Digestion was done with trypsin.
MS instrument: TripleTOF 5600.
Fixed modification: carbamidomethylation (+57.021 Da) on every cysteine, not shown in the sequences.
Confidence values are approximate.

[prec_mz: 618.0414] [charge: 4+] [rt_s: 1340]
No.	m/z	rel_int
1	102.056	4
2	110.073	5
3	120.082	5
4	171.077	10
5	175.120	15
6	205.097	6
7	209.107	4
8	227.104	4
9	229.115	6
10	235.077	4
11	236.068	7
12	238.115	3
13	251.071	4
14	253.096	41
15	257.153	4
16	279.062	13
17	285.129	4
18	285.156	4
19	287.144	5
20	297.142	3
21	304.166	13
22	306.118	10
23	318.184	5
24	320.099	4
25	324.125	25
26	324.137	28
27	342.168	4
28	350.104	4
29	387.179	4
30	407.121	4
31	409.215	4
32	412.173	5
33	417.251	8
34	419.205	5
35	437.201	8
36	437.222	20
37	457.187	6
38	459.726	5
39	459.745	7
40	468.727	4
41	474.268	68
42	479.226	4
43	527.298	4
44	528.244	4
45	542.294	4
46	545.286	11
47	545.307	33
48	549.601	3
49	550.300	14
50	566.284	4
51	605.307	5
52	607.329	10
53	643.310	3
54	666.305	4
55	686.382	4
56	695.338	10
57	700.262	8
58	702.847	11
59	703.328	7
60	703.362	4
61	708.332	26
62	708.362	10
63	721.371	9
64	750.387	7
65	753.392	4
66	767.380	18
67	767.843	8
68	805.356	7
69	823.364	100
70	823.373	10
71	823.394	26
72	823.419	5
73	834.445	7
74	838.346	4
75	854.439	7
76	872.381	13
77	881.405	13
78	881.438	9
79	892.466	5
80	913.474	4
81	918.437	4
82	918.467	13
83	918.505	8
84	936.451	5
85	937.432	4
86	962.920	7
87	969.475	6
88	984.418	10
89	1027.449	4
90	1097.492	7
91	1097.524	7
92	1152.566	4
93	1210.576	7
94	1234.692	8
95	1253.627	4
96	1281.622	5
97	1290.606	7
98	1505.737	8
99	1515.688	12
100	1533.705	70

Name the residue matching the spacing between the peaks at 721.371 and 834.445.
Here the gap is 113.074, a match for leucine or isoleucine (L/I) with its residue mass of 113.084.

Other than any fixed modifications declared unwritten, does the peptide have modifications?
Yes. To be listed: dioxidation on M17.

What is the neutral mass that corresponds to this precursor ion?
2468.136 Da, the result of (m/z minus 1.00728) times 4.

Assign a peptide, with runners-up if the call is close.
#1 DHAILGNIGHFDNEIDM[Dioxidation]AGLER (good)

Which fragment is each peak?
{"102.06": "immonium E", "110.07": "immonium H", "120.08": "immonium F", "175.12": "y(1)", "209.11": "int HA", "229.12": "y(4)-NH3^2", "235.08": "b(2)-H2O", "251.07": "int DM[Dioxidation]-CO", "253.10": "b(2)", "279.06": "int DM[Dioxidation]", "285.16": "int LGN", "287.14": "y(2)-NH3", "304.17": "y(2)", "306.12": "b(3)-H2O", "324.13": "b(3)", "350.10": "int DM[Dioxidation]A", "407.12": "int DM[Dioxidation]AG", "409.22": "b(8)-NH3^2", "412.17": "y(7)^2", "417.25": "y(3)", "419.21": "b(4)-H2O", "437.22": "b(4)", "457.19": "int GHFD", "459.73": "y(8)-H2O^2", "468.73": "y(8)^2", "474.27": "y(4)", "527.30": "y(5)-H2O", "545.31": "y(5)", "549.60": "b(15)^3", "550.30": "b(5)", "607.33": "b(6)", "702.85": "b(13)^2", "703.36": "b(7)-H2O", "708.33": "y(6)", "721.37": "b(7)", "767.38": "b(14)^2", "805.36": "y(7)-H2O", "823.36": "y(7)", "834.45": "b(8)", "872.38": "b(16)-H2O^2", "881.41": "b(16)^2", "918.44": "y(8)-H2O", "936.45": "y(8)", "962.92": "b(17)^2", "1290.61": "b(12)", "1505.74": "a(14)", "1515.69": "b(14)-H2O", "1533.71": "b(14)"}

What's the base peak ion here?
That's y(7) at m/z 823.364, in other words the last 7 residues (DMAGLER), charge 1+.

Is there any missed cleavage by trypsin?
No site was missed.

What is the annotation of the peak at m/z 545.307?
The signal at m/z 545.307 corresponds to y(5), namely the last 5 residues (AGLER), charge 1+.